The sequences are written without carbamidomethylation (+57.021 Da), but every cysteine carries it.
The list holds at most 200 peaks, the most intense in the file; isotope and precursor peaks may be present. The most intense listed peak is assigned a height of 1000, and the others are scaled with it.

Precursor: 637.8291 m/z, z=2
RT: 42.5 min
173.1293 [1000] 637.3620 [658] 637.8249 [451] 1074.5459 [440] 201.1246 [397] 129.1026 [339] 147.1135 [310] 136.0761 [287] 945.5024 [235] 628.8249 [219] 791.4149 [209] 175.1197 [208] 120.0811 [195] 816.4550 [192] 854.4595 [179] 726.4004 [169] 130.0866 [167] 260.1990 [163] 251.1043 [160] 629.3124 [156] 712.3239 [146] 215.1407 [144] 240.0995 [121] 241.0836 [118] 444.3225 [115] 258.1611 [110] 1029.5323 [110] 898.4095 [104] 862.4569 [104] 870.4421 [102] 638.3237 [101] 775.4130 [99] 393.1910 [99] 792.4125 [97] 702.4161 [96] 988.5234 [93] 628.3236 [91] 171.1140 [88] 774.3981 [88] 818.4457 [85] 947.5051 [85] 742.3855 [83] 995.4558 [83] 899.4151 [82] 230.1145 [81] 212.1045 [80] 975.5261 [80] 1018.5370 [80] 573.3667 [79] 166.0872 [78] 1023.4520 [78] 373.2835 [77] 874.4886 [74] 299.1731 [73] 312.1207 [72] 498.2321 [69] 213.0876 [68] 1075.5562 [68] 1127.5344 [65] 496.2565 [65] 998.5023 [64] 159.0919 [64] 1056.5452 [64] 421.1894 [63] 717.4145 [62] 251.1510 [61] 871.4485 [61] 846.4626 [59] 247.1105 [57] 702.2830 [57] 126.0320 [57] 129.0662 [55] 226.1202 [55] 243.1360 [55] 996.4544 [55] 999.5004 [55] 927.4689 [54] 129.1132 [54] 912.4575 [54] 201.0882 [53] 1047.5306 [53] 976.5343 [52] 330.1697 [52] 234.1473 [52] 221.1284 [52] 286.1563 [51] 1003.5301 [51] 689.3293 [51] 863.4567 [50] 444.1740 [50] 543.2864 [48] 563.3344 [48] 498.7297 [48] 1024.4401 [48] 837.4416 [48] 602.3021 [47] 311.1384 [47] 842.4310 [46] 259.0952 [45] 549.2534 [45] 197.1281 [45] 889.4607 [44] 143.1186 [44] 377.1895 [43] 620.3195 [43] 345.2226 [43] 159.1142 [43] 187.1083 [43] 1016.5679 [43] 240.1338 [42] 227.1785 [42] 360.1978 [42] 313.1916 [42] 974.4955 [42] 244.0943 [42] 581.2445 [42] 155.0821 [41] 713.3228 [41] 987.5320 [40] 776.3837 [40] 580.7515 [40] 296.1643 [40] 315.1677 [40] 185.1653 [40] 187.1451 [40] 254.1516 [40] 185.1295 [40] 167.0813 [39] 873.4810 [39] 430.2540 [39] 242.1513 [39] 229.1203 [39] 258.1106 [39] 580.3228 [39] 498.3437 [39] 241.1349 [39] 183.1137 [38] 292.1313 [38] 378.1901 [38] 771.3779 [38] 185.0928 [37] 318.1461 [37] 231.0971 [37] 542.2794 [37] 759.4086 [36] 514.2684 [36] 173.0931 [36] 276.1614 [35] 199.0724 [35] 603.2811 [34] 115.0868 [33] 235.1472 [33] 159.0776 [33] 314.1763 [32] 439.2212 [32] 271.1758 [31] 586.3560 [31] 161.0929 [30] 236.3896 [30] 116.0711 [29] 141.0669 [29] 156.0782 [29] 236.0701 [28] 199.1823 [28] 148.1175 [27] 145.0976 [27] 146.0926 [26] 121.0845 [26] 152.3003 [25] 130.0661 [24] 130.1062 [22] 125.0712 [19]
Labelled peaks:
147.1135	y(1) +K
260.1990	y(2) +L
373.2835	y(3) +I
444.3225	y(4) +A
573.3667	y(5) +E
702.4161	y(6) +E
816.4550	y(7) +N
945.5024	y(8) +E
1074.5459	y(9) +E
201.1246	b(2) +SL
330.1697	b(3) +E
129.1026	y(1)-H2O
130.0866	y(1)-NH3
927.4689	y(8)-H2O
1056.5452	y(9)-H2O
183.1137	b(2)-H2O
173.1293	a(2)
628.8249	parent-H2O^2+
629.3124	parent-NH3^2+
296.1643	EAI-H2O internal
314.1763	EAI internal
444.1740	NEEA internal
148.1175	y(1) iso1
1075.5562	y(9) iso1
What it could be:
- SLEENEEAILK | near certain, 99%
PTMs: none
Cleavages seen: 9 of 10
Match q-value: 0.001
Measured neutral mass: 1273.644 Da

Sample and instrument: Digestion protease: trypsin. Instrument: Orbitrap Fusion Lumos.